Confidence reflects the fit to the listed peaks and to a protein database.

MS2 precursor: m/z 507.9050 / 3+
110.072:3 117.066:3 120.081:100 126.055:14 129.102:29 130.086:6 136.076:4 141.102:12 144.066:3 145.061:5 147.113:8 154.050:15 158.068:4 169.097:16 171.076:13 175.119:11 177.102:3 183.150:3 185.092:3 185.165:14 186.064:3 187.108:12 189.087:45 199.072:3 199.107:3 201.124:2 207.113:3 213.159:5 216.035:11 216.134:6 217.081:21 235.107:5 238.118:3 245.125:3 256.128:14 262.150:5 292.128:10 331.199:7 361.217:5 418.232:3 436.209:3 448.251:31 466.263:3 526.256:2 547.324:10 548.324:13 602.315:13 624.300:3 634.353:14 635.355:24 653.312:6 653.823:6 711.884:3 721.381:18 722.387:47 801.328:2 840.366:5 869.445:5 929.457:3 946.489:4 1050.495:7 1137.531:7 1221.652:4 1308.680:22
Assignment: SEPASPISEPSSPSK with a sodium ion in place of a proton (+21.982 Da); the site is not settled
ID confidence: 0.90
From protein: Uncharacterized protein (LOC100827723, I1IQE0) | Species: Brachypodium distachyon | Measured neutral mass: 1520.693 Da
Peak assignments:
110.072 3 ?
117.066 3 ?
120.081 100 ?
126.055 14 ?
129.102 29 y1-H2O
130.086 6 y1-NH3
136.076 4 ?
141.102 12 ?
144.066 3 ?
145.061 5 ?
147.113 8 y1
154.050 15 ?
158.068 4 ?
169.097 16 ?
171.076 13 ?
175.119 11 ?
177.102 3 ?
183.150 3 ?
185.092 3 ?
185.165 14 ?
186.064 3 ?
187.108 12 ?
189.087 45 a2
199.072 3 b2-H2O
199.107 3 ?
201.124 2 ?
207.113 3 ?
213.159 5 ?
216.035 11 ?
216.134 6 y2-H2O
217.081 21 b2
235.107 5 ?
238.118 3 ?
245.125 3 ?
256.128 14 ?
262.150 5 ?
292.128 10 ?
331.199 7 y3
361.217 5 ?
418.232 3 y4
436.209 3 ?
448.251 31 ?
466.263 3 ?
526.256 2 ?
547.324 10 ?
548.324 13 ?
602.315 13 y6
624.300 3 ?
634.353 14 ?
635.355 24 ?
653.312 6 y13²⁺
653.823 6 ?
711.884 3 ?
721.381 18 ?
722.387 47 ?
801.328 2 ?
840.366 5 y8
869.445 5 ?
929.457 3 ?
946.489 4 ?
1050.495 7 y10
1137.531 7 y11
1221.652 4 ?
1308.680 22 ?

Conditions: Sample origin: Brachypodium distachyon. Sample details: material: leaf; health: healthy; extract: co-immunoprecipitation eluate, in-gel trypsin digest. Proteins were subjected to digestion with trypsin. Data acquired on Q Exactive HF. Multiply charged fragments may be listed at their singly charged m/z, since the data were charge-deconvoluted.